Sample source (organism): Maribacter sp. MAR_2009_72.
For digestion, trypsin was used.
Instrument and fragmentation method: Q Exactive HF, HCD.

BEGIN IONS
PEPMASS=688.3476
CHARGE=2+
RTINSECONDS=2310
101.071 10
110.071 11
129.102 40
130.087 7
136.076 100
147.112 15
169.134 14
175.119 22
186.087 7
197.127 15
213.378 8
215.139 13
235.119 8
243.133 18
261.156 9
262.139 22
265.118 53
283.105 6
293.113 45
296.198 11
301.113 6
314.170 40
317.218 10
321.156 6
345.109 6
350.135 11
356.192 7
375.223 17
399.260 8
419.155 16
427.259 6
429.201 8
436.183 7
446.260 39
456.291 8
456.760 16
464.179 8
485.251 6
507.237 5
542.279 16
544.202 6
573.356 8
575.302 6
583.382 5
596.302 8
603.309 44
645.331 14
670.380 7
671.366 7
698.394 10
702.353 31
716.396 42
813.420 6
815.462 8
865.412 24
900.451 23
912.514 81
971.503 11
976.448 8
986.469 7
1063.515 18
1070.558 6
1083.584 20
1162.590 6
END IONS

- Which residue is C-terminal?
  Residue: lysine (K).

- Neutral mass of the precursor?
  1374.681 Da. Working: subtract the proton mass 1.00728 from the m/z, then multiply by 2.

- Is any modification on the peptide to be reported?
  No, nothing to report.

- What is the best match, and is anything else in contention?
  1) YEGNPVIGNDGIK | 99%

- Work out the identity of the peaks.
  136.076 -> imm. Y; 912.514 -> y9; 265.118 -> a2; 293.113 -> b2; 603.309 -> y6; 716.396 -> y7; 129.102 -> y1-H2O; 1083.584 -> y11; 456.760 -> y9++; 197.127 -> int(PV); 147.112 -> y1; 169.134 -> int(PV-CO); 350.135 -> b3; 317.218 -> y3; 815.462 -> y8; 596.302 -> int(PVIGND); 464.179 -> b4; 130.087 -> y1-NH3; 436.183 -> a4; 301.113 -> int(EGN); 544.202 -> b5-NH3; 283.105 -> int(EGN-H2O)
Probable second peptide in the scan: LTVYSDNQPALR/2 at m/z 688.86, with 175.119 -> y1; 215.139 -> b2; 456.291 -> y4; 698.394 -> y6; 813.420 -> y7; 900.451 -> y8; 1063.515 -> y9; 1162.590 -> y10